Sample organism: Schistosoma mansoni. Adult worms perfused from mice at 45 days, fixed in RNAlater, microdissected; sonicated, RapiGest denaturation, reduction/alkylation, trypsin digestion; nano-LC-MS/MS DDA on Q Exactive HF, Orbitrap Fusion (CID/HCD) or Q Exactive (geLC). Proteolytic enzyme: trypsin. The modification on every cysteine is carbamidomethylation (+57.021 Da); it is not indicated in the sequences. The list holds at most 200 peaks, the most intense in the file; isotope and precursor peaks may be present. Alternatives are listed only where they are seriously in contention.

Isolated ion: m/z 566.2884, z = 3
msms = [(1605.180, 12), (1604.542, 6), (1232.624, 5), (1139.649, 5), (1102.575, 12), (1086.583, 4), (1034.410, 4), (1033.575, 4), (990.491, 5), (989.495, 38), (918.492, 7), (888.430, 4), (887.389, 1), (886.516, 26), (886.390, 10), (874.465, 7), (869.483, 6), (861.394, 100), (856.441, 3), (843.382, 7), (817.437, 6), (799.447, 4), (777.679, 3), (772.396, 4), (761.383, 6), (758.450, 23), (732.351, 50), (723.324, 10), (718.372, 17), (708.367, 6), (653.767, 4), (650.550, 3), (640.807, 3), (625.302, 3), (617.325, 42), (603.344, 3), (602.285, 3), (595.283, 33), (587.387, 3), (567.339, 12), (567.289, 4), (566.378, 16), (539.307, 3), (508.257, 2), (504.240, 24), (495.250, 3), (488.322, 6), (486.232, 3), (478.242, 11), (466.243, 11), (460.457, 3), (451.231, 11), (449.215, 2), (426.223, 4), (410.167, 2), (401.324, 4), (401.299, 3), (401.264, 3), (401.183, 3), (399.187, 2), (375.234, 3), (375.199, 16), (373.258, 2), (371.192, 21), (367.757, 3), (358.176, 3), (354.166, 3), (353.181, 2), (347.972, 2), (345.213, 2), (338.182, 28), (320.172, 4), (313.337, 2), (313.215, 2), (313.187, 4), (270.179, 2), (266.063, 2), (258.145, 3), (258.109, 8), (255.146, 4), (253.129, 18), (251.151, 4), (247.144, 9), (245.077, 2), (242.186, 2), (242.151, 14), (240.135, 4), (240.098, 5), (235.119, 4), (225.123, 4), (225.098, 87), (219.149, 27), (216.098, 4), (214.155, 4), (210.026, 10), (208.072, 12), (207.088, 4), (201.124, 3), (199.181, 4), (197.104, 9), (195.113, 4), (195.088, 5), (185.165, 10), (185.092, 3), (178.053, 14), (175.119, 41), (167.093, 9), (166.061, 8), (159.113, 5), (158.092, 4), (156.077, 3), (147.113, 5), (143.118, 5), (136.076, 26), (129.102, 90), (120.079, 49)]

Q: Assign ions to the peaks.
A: 175.119 [y1] | 375.199 [y3] | 504.240 [y4] | 617.325 [y5] | 732.351 [y6] | 861.394 [y7] | 989.495 [y8] | 495.250 [y8^2+] | 1102.575 [y9] | 225.098 [b2] | 338.182 [b3] | 466.243 [b4] | 595.283 [b5] | 708.367 [b6] | 158.092 [y1-NH3] | 358.176 [y3-NH3] | 486.232 [y4-H2O] | 843.382 [y7-H2O] | 207.088 [b2-H2O] | 320.172 [b3-H2O] | 449.215 [b4-NH3] | 197.104 [a2] | 567.289 [a5] | 214.155 [IQ-CO internal] | 240.098 [QE-H2O internal] | 240.135 [KE-H2O internal] | 242.151 [IQ internal] | 242.186 [LK internal] | 245.077 [ED internal] | 251.151 [HI internal] | 258.109 [QE internal] | 258.145 [KE internal] | 353.181 [IQE-H2O internal] | 371.192 [IQE internal] | 990.491 [y8 iso1]

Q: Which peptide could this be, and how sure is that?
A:
1) SHIQELKEDLEAER (99%)
Probably co-isolated: VFQGNVTVLR (2+), giving 247.144 [b2] | 488.322 [y4] | 587.387 [y5] | 758.450 [y7] | 886.516 [y8] | 1033.575 [y9]